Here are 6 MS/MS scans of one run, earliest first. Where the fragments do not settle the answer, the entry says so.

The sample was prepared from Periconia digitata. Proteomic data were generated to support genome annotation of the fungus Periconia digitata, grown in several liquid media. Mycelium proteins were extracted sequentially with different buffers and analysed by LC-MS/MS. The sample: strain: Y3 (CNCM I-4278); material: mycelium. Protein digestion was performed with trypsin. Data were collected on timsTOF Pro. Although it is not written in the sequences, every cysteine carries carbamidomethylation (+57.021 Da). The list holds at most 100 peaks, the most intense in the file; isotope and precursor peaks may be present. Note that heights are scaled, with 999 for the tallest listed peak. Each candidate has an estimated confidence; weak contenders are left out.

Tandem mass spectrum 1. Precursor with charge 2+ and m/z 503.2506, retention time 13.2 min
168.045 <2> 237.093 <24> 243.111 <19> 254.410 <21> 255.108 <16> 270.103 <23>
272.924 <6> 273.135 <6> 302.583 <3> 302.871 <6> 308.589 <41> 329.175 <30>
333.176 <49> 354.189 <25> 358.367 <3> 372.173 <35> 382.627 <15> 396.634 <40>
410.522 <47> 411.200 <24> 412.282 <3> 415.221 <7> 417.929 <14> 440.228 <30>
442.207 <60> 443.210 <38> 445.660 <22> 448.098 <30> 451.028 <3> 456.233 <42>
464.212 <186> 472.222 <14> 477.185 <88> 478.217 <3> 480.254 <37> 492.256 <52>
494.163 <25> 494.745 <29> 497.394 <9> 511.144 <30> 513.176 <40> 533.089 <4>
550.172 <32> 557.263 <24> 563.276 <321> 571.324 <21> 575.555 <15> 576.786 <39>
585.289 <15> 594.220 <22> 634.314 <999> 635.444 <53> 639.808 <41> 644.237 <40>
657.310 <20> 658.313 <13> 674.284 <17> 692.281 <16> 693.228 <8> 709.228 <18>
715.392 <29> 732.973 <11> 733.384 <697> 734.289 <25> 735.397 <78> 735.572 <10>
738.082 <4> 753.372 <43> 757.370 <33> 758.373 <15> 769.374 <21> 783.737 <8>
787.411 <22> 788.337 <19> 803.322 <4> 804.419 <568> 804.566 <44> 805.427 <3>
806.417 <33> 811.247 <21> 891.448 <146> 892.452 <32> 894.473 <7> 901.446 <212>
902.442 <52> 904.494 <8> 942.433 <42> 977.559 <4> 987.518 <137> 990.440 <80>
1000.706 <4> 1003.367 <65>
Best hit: NSAVAVMEGK
Certainty: 0.99
Formula: C41H72N12O15S; Calculated monoisotopic mass: 1004.4961 Da; Precursor mass error: -9.4 ppm; Share of listed intensity explained: 56%; Bond coverage: 7 of 9; Protein match: Iron-sulfur cluster biogenesis chaperone, mitochondrial (PDIGIT_LOCUS10318, A0A9W4UK86)
Identified fragments: 255.11 b3-H2O; 273.14 y5-H2O 2+; 333.18 y3; 464.21 y4; 563.28 y5; 634.31 y6; 733.38 y7; 804.42 y8; 805.43 y8 13C; 891.45 y9; 892.45 y9 13C

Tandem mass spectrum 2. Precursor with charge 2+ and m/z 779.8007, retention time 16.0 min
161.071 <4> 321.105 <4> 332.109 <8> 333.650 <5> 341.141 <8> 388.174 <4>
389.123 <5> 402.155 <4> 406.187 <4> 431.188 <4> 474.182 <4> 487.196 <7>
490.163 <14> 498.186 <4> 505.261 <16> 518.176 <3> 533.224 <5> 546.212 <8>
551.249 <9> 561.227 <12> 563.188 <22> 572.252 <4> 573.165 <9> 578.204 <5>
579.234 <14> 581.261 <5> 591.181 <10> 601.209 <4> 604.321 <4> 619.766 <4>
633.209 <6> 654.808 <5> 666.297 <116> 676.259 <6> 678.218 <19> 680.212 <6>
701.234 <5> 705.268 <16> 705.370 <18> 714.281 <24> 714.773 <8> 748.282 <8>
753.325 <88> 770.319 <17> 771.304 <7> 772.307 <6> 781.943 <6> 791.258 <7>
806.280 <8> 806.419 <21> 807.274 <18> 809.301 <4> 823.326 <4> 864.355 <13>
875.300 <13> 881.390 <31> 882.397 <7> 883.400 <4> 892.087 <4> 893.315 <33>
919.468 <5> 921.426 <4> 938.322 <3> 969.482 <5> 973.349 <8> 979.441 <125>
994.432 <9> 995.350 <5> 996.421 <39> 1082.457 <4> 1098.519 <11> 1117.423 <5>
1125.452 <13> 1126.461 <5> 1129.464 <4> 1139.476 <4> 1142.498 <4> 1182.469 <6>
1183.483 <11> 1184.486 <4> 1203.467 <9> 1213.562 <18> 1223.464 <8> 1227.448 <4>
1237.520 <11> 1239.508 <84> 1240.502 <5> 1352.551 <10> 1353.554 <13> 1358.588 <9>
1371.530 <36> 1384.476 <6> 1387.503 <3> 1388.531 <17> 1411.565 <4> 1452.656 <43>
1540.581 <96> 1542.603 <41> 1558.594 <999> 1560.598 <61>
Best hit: MGMGGEDQSPYCAR
Certainty: 0.99
Formula: C61H95N19O23S3; Calculated monoisotopic mass: 1557.6010 Da; Precursor mass error: -9.1 ppm; Share of listed intensity explained: 64%; Bond coverage: 10 of 13; Protein match: FAD-binding FR-type domain-containing protein (PDIGIT_LOCUS2282, A0A9W4U7T9)
Identified fragments: 161.07 a2; 388.17 y3-H2O; 406.19 y3; 563.19 b6; 666.30 y5; 678.22 b7; 705.27 y13-H2O 2+; 714.28 y13 2+; 753.33 y6; 771.30 prec-NH3 2+; 806.28 b8; 864.36 y7-NH3; 875.30 b9-H2O; 881.39 y7; 882.40 y7 13C; 883.40 y7 13C2; 893.32 b9; 973.35 b10-NH3; 996.42 y8; 1125.45 y9; 1126.46 y9 13C; 1182.47 y10; 1239.51 y11; 1240.50 y11 13C; 1352.55 y12-H2O; 1353.55 y12-H2O 13C; 1384.48 b13; 1558.59 prec

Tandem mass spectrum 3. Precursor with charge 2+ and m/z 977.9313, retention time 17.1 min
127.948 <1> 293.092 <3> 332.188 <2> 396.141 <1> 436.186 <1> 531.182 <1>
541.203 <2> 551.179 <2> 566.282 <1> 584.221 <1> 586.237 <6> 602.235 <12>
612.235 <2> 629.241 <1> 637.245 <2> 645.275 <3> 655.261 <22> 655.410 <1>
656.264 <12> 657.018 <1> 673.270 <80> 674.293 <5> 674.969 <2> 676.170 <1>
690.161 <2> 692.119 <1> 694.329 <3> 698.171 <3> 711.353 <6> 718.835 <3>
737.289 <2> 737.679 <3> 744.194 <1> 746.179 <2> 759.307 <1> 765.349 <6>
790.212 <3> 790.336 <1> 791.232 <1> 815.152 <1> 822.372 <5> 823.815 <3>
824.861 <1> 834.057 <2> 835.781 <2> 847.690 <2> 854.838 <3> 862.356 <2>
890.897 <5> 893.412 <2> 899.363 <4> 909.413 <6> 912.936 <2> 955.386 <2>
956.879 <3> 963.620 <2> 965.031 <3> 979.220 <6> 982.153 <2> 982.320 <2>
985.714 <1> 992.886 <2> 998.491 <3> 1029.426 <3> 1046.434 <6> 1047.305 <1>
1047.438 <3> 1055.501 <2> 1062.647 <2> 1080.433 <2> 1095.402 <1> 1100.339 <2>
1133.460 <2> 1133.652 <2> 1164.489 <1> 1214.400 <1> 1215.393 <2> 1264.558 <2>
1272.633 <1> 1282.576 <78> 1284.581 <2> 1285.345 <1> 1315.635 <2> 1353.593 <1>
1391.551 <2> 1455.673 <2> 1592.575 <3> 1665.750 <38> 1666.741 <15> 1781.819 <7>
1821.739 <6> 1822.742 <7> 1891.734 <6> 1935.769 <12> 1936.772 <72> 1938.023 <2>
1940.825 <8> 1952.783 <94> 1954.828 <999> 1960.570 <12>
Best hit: SSDPNTAPEFSGAETETSK
Certainty: 0.60
Identified fragments: 584.22 b6-H2O; 602.24 b6; 655.26 b7-H2O; 656.26 b7-H2O 13C; 673.27 b7; 694.33 y6; 718.84 y14-H2O 2+; 765.35 y7; 822.37 y8; 824.86 y16-NH3 2+; 890.90 y17 2+; 899.36 b9; 909.41 y9; 1029.43 b10-NH3; 1046.43 b10; 1047.44 b10 13C; 1133.46 b11; 1264.56 y12-H2O; 1282.58 y12; 1353.59 y13; 1665.75 y16; 1666.74 y16 13C

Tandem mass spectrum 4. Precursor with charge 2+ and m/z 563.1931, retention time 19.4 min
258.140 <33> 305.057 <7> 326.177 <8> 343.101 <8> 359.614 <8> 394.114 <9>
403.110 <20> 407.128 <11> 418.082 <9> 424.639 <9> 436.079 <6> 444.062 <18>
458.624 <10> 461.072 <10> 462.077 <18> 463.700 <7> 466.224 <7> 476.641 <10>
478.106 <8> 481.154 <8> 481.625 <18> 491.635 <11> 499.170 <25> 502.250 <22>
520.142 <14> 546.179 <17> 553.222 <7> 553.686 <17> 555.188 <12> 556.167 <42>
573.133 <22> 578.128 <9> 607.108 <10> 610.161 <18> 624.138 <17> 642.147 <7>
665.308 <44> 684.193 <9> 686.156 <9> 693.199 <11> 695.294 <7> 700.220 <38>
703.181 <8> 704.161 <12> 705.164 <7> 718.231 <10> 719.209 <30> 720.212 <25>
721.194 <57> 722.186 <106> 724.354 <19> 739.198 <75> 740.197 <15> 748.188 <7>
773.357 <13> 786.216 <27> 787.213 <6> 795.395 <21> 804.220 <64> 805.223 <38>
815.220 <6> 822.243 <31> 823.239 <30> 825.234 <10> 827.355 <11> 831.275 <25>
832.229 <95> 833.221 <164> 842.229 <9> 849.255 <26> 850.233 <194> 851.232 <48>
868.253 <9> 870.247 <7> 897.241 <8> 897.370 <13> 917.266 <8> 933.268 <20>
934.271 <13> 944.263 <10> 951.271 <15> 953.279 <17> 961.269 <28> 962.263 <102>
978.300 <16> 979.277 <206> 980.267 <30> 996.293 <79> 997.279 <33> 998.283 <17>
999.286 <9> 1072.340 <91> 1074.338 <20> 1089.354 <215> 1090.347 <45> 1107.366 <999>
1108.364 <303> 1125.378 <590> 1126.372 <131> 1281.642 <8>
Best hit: EFMYPEEK, carrying an iron(III) ion in place of three protons (+52.911 Da) at an undetermined site
Certainty: 0.90
Protein match: Cytochrome c oxidase subunit 6, mitochondrial (PDIGIT_LOCUS3078, A0A9W4U654)
Identified fragments: 461.07 b3; 463.70 y7-NH3 2+; 502.25 y4; 624.14 b4; 665.31 y5; 693.20 a5; 703.18 b5-H2O; 721.19 b5; 822.24 a6; 823.24 a6 13C; 832.23 b6-H2O; 850.23 b6; 851.23 b6 13C; 961.27 b7-H2O; 979.28 b7; 1125.38 prec; 1126.37 prec 13C

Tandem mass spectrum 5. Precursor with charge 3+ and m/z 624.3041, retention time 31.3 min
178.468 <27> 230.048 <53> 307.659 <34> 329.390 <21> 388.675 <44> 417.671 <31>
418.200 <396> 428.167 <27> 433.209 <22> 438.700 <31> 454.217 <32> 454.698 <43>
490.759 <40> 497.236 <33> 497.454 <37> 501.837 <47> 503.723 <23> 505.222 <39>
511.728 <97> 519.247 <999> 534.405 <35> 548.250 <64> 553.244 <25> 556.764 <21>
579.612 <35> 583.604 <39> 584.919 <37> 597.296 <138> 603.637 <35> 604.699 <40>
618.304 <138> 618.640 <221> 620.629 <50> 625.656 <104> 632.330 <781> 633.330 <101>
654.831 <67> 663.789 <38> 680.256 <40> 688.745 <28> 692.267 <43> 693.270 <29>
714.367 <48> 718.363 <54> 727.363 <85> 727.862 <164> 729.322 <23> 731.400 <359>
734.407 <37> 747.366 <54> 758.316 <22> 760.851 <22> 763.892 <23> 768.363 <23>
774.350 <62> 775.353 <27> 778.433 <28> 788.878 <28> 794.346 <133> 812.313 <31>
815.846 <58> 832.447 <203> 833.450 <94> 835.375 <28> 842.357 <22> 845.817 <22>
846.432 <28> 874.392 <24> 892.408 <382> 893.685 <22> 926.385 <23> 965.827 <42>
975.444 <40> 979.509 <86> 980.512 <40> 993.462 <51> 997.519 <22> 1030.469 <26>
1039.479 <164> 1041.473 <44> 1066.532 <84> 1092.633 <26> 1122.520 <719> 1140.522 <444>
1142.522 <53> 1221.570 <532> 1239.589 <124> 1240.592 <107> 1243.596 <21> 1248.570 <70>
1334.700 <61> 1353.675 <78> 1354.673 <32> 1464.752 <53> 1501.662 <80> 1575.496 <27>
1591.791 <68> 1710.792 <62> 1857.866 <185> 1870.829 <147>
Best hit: LNDHPDTVFTVITGEGR
Certainty: 0.90
Formula: C81H127N23O28; Calculated monoisotopic mass: 1869.9221 Da; Precursor mass error: -16.9 ppm; Share of listed intensity explained: 64%; Bond coverage: 6 of 16; Protein match: Peroxisomal d3,d2-enoyl-CoA isomerase (PDIGIT_LOCUS8758, A0A9W4XL72)
Identified fragments: 418.20 y4; 511.73 b9-NH3 2+; 519.25 y5; 618.30 prec-H2O 3+; 618.64 prec-H2O 3+ 13C; 632.33 y6; 633.33 y6 13C; 714.37 y7-NH3; 718.36 b13-H2O 2+; 727.36 b13 2+; 731.40 y7; 747.37 b14-NH3 2+; 832.45 y8; 833.45 y8 13C; 874.39 b8-H2O; 892.41 b8; 979.51 y9; 980.51 y9 13C; 1039.48 b9; 1122.52 b10-H2O; 1140.52 b10; 1221.57 b11-H2O; 1239.59 b11; 1240.59 b11 13C

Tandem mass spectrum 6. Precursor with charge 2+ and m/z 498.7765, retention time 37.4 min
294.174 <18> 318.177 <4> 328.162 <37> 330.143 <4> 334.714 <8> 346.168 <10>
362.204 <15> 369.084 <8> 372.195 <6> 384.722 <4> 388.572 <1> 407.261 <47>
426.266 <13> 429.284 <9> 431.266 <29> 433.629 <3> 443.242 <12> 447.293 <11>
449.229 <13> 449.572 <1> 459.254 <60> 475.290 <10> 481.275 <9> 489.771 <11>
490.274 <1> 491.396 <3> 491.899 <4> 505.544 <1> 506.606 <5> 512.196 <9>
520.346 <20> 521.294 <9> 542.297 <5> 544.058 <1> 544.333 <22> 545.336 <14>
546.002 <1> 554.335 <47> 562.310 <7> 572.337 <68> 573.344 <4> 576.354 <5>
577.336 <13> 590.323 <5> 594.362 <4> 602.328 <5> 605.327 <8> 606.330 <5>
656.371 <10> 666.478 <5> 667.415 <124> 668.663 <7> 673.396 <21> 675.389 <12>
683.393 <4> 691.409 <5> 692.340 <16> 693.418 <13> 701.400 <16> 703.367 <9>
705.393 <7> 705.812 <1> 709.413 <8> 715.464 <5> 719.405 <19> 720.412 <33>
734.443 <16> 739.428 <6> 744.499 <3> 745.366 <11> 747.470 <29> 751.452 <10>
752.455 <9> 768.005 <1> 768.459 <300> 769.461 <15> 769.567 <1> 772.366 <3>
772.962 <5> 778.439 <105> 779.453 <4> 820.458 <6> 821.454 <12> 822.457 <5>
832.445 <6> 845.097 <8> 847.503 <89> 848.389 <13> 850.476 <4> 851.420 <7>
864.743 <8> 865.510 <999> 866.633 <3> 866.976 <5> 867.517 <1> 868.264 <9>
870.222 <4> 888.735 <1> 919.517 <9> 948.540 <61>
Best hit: MPTFLLFK
Certainty: 0.99
Formula: C50H77N9O10S; Calculated monoisotopic mass: 995.5514 Da; Precursor mass error: -13.0 ppm; Share of listed intensity explained: 67%; Bond coverage: 6 of 7; Protein match: Thioredoxin domain-containing protein (PDIGIT_LOCUS15277, A0A9W4UV69)
Identified fragments: 294.17 y2; 330.14 b3; 362.20 internal-TFL; 407.26 y3; 459.25 internal-PTFL; 475.29 internal-TFLL; 489.77 prec-H2O 2+; 490.27 prec-H2O 2+ 13C; 520.35 y4; 572.34 internal-PTFLL; 573.34 internal-PTFLL 13C; 667.42 y5; 719.41 internal-PTFLLF; 768.46 y6; 769.46 y6 13C; 832.45 b7-H2O; 847.50 y7-H2O; 865.51 y7